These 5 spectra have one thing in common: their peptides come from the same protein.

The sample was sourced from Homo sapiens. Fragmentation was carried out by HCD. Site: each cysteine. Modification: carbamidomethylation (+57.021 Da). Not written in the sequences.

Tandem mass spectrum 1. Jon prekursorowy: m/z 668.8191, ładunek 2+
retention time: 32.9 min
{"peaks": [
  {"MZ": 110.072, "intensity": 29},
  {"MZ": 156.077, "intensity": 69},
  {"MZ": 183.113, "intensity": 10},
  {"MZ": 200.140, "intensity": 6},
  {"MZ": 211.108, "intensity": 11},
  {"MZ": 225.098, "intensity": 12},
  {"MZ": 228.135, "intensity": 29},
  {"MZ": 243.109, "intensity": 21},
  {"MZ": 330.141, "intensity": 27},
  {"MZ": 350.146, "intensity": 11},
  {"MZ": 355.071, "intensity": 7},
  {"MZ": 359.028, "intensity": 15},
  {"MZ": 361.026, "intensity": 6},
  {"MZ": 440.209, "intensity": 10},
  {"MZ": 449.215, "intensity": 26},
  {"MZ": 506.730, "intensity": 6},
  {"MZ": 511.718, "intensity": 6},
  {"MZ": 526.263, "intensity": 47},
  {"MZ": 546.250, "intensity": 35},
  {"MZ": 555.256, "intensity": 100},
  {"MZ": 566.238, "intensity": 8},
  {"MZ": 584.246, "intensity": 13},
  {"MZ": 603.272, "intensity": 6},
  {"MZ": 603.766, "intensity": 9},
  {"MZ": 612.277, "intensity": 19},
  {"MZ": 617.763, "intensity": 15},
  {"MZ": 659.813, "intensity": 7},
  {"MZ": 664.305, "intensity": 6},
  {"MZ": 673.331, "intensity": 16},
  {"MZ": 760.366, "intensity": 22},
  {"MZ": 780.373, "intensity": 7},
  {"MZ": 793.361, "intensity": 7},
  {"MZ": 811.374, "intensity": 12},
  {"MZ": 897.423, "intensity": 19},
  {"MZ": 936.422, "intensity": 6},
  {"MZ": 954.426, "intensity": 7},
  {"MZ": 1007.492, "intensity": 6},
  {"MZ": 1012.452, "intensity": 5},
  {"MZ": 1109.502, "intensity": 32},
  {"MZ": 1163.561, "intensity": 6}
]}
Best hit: INPDHSFPVSSH
Confidence: 99%
Matched peaks: 156.077 y1 | 243.109 y2 | 330.141 y3 | 526.263 y5 | 673.331 y6 | 760.366 y7 | 897.423 y8 | 449.215 y8 2+ | 1012.452 y9 | 506.730 y9 2+ | 1109.502 y10 | 555.256 y10 2+ | 612.277 y11 2+ | 228.135 b2 | 664.305 b6 | 811.374 b7 | 1007.492 b9 | 225.098 y2-H2O | 546.250 y10-H2O 2+ | 603.272 y11-H2O 2+ | 603.766 y11-NH3 2+ | 211.108 b2-NH3 | 793.361 b7-H2O | 200.140 a2 | 659.813 p-H2O 2+ | 350.146 internal PDH | 584.246 internal PDHSF | 110.072 imm H

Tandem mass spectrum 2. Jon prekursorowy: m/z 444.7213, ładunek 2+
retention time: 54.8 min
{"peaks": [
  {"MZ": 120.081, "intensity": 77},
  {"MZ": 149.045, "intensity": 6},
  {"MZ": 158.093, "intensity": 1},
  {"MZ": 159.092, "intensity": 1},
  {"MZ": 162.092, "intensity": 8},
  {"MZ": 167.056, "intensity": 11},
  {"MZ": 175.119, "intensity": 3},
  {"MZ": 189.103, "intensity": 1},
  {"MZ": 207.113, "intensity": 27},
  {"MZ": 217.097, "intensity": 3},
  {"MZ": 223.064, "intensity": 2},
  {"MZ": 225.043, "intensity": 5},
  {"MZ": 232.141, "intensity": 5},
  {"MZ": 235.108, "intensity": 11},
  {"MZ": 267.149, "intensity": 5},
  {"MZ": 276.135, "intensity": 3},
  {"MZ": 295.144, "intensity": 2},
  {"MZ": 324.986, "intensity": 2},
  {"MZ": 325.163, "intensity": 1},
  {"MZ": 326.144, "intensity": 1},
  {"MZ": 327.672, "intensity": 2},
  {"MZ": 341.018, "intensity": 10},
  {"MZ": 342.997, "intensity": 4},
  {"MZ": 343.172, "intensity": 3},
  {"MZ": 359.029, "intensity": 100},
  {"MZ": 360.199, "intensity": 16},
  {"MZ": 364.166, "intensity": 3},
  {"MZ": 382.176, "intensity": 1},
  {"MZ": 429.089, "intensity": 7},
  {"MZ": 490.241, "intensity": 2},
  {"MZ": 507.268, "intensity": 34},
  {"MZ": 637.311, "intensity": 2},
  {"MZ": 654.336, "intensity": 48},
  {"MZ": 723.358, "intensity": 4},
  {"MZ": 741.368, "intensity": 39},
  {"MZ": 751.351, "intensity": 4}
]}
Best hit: FSFFQGR
Confidence: 99%
Matched peaks: 175.119 y1 | 232.141 y2 | 360.199 y3 | 507.268 y4 | 654.336 y5 | 327.672 y5 2+ | 741.368 y6 | 235.108 b2 | 382.176 b3 | 158.093 y1-NH3 | 343.172 y3-NH3 | 490.241 y4-NH3 | 637.311 y5-NH3 | 723.358 y6-H2O | 217.097 b2-H2O | 364.166 b3-H2O | 207.113 a2 | 267.149 internal FF-CO | 276.135 internal FQ | 295.144 internal FF | 120.081 imm F

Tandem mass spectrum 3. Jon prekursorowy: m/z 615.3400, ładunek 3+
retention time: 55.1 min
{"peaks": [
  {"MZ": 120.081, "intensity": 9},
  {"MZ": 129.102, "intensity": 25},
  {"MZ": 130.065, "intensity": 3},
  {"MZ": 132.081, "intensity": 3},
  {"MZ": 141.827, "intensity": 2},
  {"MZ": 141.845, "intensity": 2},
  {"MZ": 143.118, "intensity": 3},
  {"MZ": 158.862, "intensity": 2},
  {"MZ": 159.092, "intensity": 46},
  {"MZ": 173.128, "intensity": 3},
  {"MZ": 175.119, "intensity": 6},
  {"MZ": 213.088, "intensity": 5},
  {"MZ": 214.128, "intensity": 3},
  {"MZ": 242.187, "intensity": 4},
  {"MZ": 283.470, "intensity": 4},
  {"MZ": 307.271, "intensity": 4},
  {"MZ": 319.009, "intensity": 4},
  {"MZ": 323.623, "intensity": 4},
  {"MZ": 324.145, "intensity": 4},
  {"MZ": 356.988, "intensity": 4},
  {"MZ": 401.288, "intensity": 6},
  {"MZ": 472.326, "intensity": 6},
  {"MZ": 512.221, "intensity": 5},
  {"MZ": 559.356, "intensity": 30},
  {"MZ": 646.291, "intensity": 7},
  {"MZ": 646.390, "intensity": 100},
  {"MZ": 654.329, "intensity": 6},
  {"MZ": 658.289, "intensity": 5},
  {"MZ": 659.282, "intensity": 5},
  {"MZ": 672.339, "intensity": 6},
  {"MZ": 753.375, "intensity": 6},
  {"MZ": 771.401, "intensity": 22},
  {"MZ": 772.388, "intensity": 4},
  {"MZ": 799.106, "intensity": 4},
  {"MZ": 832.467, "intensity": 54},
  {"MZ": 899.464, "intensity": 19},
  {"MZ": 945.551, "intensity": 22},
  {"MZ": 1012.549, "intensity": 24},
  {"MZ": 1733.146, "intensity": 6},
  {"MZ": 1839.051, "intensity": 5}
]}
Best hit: KIPDMSVQLWSSALLR
Confidence: 99%
Matched peaks: 175.119 y1 | 401.288 y3 | 472.326 y4 | 559.356 y5 | 646.390 y6 | 832.467 y7 | 945.551 y8 | 242.187 b2 | 672.339 b6 | 771.401 b7 | 899.464 b8 | 1012.549 b9 | 654.329 b6-H2O | 213.088 internal PD | 658.289 internal PDMSVQ | 159.092 imm W

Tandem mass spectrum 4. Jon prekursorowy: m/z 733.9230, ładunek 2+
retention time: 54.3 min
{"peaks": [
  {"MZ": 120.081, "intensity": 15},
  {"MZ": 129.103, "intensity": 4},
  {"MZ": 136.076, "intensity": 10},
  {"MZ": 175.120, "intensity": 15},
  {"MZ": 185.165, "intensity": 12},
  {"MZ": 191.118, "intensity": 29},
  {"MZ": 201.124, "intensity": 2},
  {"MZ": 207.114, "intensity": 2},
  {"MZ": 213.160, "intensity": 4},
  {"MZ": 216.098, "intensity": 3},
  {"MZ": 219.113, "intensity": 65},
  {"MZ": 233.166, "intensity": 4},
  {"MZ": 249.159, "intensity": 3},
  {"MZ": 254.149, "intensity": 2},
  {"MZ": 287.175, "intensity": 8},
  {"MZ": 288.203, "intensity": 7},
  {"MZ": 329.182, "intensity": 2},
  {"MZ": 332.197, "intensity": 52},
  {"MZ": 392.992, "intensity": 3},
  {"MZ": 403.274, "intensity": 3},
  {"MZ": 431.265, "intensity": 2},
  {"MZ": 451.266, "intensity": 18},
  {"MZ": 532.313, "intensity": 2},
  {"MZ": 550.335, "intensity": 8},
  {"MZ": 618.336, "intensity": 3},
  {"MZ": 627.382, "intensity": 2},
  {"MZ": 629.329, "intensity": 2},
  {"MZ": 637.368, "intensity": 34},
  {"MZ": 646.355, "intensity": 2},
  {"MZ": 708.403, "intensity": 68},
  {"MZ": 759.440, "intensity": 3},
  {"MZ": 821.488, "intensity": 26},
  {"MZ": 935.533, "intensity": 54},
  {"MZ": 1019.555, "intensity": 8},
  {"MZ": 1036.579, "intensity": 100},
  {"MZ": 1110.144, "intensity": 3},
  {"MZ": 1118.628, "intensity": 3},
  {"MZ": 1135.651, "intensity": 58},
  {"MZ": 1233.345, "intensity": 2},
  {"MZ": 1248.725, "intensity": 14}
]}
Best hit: AFIVTNLASVYIR
Confidence: 99%
Matched peaks: 175.120 y1 | 288.203 y2 | 451.266 y3 | 550.335 y4 | 637.368 y5 | 708.403 y6 | 821.488 y7 | 935.533 y8 | 1036.579 y9 | 1135.651 y10 | 1248.725 y11 | 219.113 b2 | 332.197 b3 | 431.265 b4 | 532.313 b5 | 646.355 b6 | 759.440 b7 | 1019.555 y9-NH3 | 1118.628 y10-NH3 | 629.329 b6-NH3 | 191.118 a2 | 185.165 internal IV-CO | 201.124 internal VT | 213.160 internal IV | 216.098 internal TN | 329.182 internal TNL | 120.081 imm F | 136.076 imm Y

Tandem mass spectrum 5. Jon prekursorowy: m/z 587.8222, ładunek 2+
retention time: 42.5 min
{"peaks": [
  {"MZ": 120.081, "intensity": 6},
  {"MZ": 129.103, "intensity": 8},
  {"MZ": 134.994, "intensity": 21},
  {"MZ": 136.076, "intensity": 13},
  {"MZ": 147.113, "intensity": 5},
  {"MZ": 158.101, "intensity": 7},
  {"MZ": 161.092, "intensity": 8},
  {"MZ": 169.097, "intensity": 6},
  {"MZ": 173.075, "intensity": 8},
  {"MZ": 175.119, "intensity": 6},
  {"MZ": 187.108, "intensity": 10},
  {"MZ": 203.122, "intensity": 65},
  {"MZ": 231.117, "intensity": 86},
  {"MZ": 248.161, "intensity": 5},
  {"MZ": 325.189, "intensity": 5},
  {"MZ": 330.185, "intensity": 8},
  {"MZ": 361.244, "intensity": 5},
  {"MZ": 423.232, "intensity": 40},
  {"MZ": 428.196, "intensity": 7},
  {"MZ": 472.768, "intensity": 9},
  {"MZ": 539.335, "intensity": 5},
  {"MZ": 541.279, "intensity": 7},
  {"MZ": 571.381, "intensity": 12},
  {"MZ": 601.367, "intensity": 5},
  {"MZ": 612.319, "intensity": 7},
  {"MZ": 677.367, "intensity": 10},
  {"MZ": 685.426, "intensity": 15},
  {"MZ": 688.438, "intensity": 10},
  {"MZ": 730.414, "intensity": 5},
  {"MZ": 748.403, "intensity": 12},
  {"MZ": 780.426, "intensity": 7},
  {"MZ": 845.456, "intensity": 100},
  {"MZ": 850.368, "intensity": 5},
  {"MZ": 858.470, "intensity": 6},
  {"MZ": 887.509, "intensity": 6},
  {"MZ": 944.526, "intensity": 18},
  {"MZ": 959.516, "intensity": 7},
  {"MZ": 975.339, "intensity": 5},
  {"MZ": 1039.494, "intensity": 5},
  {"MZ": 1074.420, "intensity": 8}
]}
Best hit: MVVPAMQLASK
Confidence: 99%
Matched peaks: 147.113 y1 | 677.367 y6 | 748.403 y7 | 845.456 y8 | 423.232 y8 2+ | 944.526 y9 | 472.768 y9 2+ | 231.117 b2 | 330.185 b3 | 129.103 y1-H2O | 203.122 a2 | 169.097 internal PA | 428.196 internal PAMQ | 541.279 internal PAMQL | 612.319 internal PAMQLA

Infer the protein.
MAU2 chromatid cohesion factor homolog (MAU2, Q9Y6X3).

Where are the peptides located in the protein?
AFIVTNLASVYIR (416-428), INPDHSFPVSSH (444-455), FSFFQGR (468-474), MVVPAMQLASK (521-531), KIPDMSVQLWSSALLR (531-546).

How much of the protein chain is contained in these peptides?
Coverage = 58/613 residues = 9%.